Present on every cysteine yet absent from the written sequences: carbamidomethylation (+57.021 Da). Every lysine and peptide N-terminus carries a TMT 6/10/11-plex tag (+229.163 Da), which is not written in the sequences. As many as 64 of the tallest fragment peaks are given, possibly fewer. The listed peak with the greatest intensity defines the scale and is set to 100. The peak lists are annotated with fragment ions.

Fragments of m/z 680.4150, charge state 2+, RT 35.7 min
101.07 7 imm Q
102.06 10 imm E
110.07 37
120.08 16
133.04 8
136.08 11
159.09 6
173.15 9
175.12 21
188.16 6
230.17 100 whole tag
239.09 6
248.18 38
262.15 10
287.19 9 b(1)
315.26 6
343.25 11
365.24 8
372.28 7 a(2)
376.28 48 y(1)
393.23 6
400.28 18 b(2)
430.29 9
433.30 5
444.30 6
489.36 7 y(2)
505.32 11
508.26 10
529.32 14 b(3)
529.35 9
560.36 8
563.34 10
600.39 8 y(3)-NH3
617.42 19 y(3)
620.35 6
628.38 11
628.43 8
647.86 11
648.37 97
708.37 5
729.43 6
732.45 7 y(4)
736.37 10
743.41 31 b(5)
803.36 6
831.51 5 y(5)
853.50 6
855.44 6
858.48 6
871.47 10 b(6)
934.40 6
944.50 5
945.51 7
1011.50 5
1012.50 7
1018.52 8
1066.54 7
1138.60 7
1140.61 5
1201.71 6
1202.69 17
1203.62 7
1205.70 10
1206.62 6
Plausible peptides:
1) GIEVDQIK [near certain]
PTMs: only the fixed ones | Intensity explained: 35% | Bonds covered: 7 of 7 | Residues whose order the peaks leave open: none

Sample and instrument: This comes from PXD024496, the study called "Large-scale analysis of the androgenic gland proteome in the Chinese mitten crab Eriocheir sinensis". Species sampled: Eriocheir sinensis. Recorded for this sample: material: androgenic gland. Digestion protease: trypsin. MS2 spectra: HCD, acquired on Q Exactive HF.